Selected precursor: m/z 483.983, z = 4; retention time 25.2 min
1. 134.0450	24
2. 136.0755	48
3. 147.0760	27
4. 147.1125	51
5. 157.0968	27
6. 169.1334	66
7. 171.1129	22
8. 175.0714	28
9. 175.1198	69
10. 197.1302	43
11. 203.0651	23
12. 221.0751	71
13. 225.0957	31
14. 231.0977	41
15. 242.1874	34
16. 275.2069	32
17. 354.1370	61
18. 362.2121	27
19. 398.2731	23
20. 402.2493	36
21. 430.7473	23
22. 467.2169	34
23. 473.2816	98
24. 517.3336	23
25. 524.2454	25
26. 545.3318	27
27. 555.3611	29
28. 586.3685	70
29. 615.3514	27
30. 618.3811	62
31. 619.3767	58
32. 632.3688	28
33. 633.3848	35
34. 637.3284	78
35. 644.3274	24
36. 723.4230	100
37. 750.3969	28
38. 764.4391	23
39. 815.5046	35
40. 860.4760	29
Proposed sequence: SSM[Oxidation]LFDTM[Oxidation]QHHLALNR
ID confidence: 0.90
PTMs: oxidation on M3 and oxidation on M8; Molecular formula: C81H129N25O26S2; Monoisotopic mass: 1931.8982 Da; Bonds covered: 7 of 15; Protein match: Microtubule-associated protein 1B (Map1b, P14873); Organism: Mus musculus; Neutral mass: 1931.903 Da; Stretches of unproven order: M3-Q9, L14-N15
Fragment annotation: a2 at 147.0760; b2 at 175.0714; y1 at 175.1198; y6++ at 362.2121; y3 at 402.2493; y7++ at 430.7473; y4 at 473.2816; y5 at 586.3685; y6 at 723.4230; y7 at 860.4760

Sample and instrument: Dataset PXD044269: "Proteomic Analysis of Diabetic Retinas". organism=Mus musculus. Conditions of this sample: strain: C57BL/6J; material: retina; extract: global proteome (no glycan enrichment). The protease here was trypsin. Acquisition details: instrument LTQ Orbitrap Velos, fragmentation HCD.